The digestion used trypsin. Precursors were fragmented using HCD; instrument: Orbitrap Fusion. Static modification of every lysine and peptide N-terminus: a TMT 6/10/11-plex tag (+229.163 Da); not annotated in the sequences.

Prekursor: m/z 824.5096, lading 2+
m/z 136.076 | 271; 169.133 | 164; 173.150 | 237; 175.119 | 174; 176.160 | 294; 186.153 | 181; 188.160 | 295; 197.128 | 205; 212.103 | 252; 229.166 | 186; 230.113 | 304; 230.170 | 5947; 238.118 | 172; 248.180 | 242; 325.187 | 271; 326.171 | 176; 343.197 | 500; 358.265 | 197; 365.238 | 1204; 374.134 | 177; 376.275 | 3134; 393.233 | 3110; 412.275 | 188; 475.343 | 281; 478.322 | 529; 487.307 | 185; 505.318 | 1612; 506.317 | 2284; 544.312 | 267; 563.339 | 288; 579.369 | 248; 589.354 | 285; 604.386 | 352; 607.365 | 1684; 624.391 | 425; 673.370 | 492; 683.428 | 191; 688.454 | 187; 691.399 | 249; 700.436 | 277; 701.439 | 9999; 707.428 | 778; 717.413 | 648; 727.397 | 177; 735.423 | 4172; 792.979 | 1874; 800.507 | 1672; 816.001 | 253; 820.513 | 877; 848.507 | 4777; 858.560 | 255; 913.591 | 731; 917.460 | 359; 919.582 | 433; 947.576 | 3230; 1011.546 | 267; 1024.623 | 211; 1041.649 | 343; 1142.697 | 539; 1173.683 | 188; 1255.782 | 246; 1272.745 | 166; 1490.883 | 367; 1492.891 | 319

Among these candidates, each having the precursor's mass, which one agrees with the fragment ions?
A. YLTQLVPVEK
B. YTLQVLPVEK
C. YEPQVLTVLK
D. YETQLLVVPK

Answer A: YLTQLVPVEK.

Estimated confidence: almost certain, 99%
Peak identities:
136.076  Y immonium
169.133  VP-CO internal
197.128  VP internal
212.103  TQ-H2O internal
230.113  TQ internal
230.170  whole tag
325.187  LTQ-H2O internal
326.171  PVE internal
343.197  LTQ internal
358.265  y1-H2O
365.238  a1
376.275  y1
393.233  b1
478.322  a2
487.307  y2-H2O
505.318  y2
506.317  b2
563.339  y8-NH3^2
579.369  a3
589.354  b3-H2O
604.386  y3
607.365  b3
683.428  y4-H2O
701.439  y4
707.428  a4
717.413  b4-H2O
735.423  b4
800.507  y5
816.001  precursor-NH3^2
820.513  a5
848.507  b5
913.591  y6
919.582  a6
947.576  b6
1024.623  y7-NH3
1041.649  y7
1142.697  y8
1255.782  y9
1272.745  b9